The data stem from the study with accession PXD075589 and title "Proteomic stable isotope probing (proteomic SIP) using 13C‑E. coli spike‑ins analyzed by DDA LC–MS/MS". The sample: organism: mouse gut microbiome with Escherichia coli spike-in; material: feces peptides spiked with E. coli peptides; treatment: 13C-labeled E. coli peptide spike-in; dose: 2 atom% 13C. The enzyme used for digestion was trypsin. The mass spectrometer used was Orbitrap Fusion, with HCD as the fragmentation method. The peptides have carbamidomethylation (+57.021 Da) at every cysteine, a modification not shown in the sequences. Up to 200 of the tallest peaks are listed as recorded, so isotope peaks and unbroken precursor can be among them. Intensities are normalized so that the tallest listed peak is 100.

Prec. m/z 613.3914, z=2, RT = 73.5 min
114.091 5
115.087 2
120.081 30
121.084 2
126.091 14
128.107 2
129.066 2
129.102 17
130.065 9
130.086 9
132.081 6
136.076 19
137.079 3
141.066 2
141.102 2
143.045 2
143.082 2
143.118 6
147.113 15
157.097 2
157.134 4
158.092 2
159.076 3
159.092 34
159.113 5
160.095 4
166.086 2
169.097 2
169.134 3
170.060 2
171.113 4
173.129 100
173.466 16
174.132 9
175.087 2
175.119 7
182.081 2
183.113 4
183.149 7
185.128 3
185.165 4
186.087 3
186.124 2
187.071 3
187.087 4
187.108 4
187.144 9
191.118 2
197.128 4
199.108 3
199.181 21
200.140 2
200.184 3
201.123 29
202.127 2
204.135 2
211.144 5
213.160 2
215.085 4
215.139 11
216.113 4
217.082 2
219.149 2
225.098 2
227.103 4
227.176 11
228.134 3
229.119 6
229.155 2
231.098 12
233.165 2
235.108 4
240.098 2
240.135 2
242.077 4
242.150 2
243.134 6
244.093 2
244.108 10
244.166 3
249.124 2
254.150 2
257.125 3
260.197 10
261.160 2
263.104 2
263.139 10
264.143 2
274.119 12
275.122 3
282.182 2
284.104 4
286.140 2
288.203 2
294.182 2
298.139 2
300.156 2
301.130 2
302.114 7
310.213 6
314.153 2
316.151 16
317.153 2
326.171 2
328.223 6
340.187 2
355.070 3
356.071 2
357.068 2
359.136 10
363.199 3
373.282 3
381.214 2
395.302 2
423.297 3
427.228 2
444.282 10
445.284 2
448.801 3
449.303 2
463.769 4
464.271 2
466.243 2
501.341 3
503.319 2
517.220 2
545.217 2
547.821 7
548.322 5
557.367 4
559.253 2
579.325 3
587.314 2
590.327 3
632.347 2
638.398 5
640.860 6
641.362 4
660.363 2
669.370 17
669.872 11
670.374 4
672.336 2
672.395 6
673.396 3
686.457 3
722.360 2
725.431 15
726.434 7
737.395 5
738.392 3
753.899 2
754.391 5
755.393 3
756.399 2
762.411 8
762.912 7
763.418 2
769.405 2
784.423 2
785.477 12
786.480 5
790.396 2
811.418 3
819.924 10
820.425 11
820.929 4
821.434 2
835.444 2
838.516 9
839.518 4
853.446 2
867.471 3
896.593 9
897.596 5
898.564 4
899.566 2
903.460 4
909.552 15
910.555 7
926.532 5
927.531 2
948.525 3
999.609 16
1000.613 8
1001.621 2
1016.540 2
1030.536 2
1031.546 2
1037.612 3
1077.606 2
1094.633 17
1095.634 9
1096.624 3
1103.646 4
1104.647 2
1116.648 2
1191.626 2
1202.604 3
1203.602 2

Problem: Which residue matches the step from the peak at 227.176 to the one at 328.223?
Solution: The gap equals 101.047 and corresponds to threonine (T), which has a residue mass of 101.048.

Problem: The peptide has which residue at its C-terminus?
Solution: Lysine, written K.

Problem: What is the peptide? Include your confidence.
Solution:
1) ILTIIDLPSLK, probability 99%

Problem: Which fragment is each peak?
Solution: y1-H2O+ 129.102, y1-NH3+ 130.086, y1+ 147.113, a2+ 199.181, a2+ iso1 200.184, b2+ 227.176, y2+ 260.197, b3-H2O+ 310.213, b3+ 328.223, b4-H2O+ 423.297, y4+ 444.282, y4+ iso1 445.284, y5+ 557.367, y6+ 672.395, y6+ iso1 673.396, y7+ 785.477, y7+ iso1 786.480, y8+ 898.564, y8+ iso1 899.566, y9+ 999.609, y9+ iso1 1000.613, y9+ iso2 1001.621
Likely co-fragmented peptide: SLDWGWGQAISHQLLK, 3+, precursor 613.66. Ions: b2+ 201.123, b3+ 316.151, y3+ 373.282, y4+ 501.341, b5+ 559.253, y5+ 638.398, y6+ 725.431, y7+ 838.516, y8+ 909.552, y9+ 1037.612, y10+ 1094.633